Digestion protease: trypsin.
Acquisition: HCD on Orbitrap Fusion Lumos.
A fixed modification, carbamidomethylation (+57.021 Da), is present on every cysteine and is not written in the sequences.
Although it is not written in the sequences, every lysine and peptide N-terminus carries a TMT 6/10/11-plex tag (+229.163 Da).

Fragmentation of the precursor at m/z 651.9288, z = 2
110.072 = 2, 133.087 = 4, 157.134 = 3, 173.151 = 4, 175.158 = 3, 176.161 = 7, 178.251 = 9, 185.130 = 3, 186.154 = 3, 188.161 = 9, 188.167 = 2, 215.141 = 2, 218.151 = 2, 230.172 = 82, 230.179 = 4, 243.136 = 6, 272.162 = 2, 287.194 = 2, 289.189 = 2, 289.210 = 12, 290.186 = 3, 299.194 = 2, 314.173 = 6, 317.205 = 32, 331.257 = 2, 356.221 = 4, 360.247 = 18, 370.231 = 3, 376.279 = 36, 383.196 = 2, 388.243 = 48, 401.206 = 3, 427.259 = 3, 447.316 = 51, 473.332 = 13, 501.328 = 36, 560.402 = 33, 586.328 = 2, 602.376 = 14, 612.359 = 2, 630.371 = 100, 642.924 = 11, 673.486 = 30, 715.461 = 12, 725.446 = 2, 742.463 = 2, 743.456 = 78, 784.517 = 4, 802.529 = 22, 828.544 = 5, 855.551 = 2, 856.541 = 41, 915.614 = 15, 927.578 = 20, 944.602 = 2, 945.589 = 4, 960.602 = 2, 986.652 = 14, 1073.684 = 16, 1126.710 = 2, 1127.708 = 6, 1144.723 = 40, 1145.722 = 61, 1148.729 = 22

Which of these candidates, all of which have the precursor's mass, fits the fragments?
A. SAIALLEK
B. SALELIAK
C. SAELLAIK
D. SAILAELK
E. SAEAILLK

Answer: B
b and y ion matches: 8 for A, 14 for B, 10 for C, 8 for D and 6 for E.

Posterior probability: 99%
Fragment matches: y1 at 376.279, y2 at 447.316, y3 at 560.402, y4 at 673.486, y5 at 802.529, y6 at 915.614, y7 at 986.652, b1 at 317.205, b2 at 388.243, b3 at 501.328, b4 at 630.371, b5 at 743.456, b6 at 856.541, b7 at 927.578, y5-H2O at 784.517, b2-H2O at 370.231, b4-H2O at 612.359, b5-H2O at 725.446, a1 at 289.210, a2 at 360.247, a3 at 473.332, a4 at 602.376, a5 at 715.461, a6 at 828.544, parent-H2O^2 at 642.924, internal AL-CO at 157.134, internal AL at 185.130, internal LE-CO at 215.141, internal LE at 243.136, internal ALE at 314.173, internal LEL at 356.221, internal ALEL at 427.259, tag ion at 230.172